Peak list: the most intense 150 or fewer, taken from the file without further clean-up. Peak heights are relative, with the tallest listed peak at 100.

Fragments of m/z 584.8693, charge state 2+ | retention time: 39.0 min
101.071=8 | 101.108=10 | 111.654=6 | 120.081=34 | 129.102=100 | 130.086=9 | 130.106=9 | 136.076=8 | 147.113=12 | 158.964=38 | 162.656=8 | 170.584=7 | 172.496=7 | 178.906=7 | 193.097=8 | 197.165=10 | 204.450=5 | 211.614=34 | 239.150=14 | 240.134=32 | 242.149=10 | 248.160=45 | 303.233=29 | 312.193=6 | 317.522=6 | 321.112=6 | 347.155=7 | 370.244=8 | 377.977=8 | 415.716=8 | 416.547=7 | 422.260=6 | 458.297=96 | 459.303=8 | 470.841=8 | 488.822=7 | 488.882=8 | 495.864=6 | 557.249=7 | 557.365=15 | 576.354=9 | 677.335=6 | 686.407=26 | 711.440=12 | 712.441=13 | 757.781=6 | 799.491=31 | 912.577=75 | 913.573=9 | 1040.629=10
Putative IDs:
* KQLIEVPLTK [0.99]
Modifications: none
Molecular formula: C54H97N13O15
Calculated mass: 1167.7227 Da
Matched intensity: 64%
Backbone bonds with an ion: 8 of 9
Protein's organism: Synechocystis sp.
Neutral mass: 1167.724 Da
Matched peaks:
129.102	y1-H2O
458.297	y4
912.577	y8
248.160	y2
240.134	b2-NH3
799.491	y7
686.407	y6
557.365	y5
239.150	b2-H2O
711.440	b6
147.113	y1
1040.629	y9
242.149	int. QL
101.108	a1
130.106	y1-H2O iso1
913.573	y8 iso1
576.354	precursor-NH3++
130.086	y1-NH3
370.244	b3
459.303	y4 iso1
101.071	Imm-Q
312.193	int. PLT

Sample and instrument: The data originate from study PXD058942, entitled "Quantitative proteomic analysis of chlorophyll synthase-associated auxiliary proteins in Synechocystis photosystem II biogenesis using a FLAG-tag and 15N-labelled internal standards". The biological material was derived from Synechocystis sp. PCC 6803. The study examines how chlorophyll synthase (ChlG) associates with Ycf39 and the high-light-inducible proteins HliC and HliD during photosystem II biogenesis in Synechocystis. FLAG-tagged ChlG complexes were pulled down from thylakoid membranes and quantified by mass spectrometry against 15N-labelled artificial protein standards. The deposited runs are two replicate pulldowns from the HliC knock-out strain after a shift to high light. Experimental condition: strain: FLAG-ChlG/ΔchlG/ΔhliC; genotype: FLAG-tagged ChlG, chlG deletion, hliC knockout; material: thylakoid membranes; treatment: high light (300 µmol photons m-2 s-1); time: 2 h high light; medium: BG11; extract: anti-FLAG pulldown of FLAG-ChlG complexes. The proteins underwent trypsin digestion. The spectra were recorded on Q Exactive HF.